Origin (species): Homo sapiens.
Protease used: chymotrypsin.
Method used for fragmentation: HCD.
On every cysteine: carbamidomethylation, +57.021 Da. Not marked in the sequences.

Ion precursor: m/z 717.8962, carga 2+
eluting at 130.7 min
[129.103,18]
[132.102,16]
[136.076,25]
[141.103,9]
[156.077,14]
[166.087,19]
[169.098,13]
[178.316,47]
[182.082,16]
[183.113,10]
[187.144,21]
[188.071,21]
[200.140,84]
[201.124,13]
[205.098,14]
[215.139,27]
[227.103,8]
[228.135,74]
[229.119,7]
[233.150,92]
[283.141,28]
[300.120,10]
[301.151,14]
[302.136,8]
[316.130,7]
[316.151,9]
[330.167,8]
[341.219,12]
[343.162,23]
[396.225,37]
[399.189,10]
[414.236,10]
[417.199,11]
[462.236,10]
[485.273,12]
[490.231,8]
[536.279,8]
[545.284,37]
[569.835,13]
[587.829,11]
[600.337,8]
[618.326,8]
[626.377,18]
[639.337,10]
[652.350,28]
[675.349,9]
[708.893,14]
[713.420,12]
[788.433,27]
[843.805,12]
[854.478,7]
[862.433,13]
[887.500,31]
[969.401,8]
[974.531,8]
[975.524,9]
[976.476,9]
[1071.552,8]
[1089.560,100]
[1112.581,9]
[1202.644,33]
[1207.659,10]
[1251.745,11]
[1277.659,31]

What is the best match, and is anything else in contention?
INDFKGLVSN(deam)LTL
Posterior probability: 0.99

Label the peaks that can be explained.
132.102 = y1+ +L, 233.150 = y2+ +T, 1207.659 = y11+, 228.135 = b2+ +IN, 343.162 = b3+ +D, 490.231 = b4+ +F, 618.326 = b5+ +K, 675.349 = b6+ +G, 788.433 = b7+ +L, 887.500 = b8+ +V, 974.531 = b9+ +S, 1089.560 = b10+ +N(deam), 545.284 = b10++, 1202.644 = b11+ +L, 652.350 = b12++ +T, 215.139 = y2-H2O+, 1071.552 = b10-H2O+, 536.279 = b10-H2O++, 200.140 = a2+, 462.236 = a4+, 708.893 = precursor-H2O++, 201.124 = internal N(deam)L-CO, 229.119 = internal N(deam)L, 302.136 = internal VSN(deam), 316.151 = internal SN(deam)L, 330.167 = internal N(deam)LT, 417.199 = internal SN(deam)LT

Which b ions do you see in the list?
b2, b3, b4, b5, b6, b7, b8, b9, b10, b11 and b12.

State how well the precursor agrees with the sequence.
Referenced to the computed m/z of 717.8956, the error is +0.9 ppm.

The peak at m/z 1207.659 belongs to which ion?
You are looking at y11+ at m/z 1207.659, which corresponds to the last 11 residues (DFKGLVSNLTL), charge 1+.